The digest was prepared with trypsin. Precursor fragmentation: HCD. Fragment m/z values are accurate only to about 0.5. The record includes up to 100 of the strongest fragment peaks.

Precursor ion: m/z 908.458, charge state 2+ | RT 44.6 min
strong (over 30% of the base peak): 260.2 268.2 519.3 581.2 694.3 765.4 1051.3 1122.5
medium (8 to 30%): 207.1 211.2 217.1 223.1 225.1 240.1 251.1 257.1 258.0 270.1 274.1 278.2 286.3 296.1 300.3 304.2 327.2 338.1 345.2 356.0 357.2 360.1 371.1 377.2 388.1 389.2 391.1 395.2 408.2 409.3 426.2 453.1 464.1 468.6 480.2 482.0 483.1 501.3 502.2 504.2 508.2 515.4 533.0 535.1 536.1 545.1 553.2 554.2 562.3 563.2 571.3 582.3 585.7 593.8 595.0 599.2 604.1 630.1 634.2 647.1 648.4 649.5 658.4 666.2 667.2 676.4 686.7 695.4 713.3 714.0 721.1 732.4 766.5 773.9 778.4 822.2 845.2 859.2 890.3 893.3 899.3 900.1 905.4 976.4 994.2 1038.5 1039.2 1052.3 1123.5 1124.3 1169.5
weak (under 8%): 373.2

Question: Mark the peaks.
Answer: 260.2 y(2); 391.1 y(3); 519.3 y(4); 778.4 y(6); 1051.3 y(9); 1122.5 y(10); 357.2 b(4); 581.2 b(6); 694.3 b(7); 765.4 b(8); 1038.5 b(11); 1169.5 b(12); 373.2 y(3)-H2O; 501.3 y(4)-H2O; 502.2 y(4)-NH3; 976.4 y(8)-H2O; 268.2 b(3)-H2O; 426.2 b(5)-H2O; 563.2 b(6)-H2O; 676.4 b(7)-H2O; 905.4 b(10)-H2O; 899.3 precursor-H2O^2+; 582.3 b(6) iso1; 695.4 b(7) iso1; 766.5 b(8) iso1; 1052.3 y(9) iso1; 1123.5 y(10) iso1

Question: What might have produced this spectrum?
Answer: VSVASHIAGTDMQQMIK (confidence 99%)